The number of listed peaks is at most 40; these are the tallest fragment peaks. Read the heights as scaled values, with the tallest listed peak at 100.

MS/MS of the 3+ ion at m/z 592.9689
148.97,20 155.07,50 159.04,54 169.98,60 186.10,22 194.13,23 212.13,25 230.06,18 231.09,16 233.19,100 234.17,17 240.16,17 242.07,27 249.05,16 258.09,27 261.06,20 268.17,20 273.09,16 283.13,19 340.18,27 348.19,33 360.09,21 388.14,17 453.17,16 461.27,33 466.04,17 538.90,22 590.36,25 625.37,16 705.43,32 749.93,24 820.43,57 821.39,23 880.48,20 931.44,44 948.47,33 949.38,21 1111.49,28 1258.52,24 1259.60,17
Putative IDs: not identified
Precursor neutral mass: 1775.885 Da

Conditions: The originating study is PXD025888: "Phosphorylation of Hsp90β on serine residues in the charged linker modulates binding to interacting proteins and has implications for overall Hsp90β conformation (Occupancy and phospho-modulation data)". Sample: Homo sapiens. What were the spectra measured on? Orbitrap Fusion. Fragment m/z values are accurate only to about 0.5.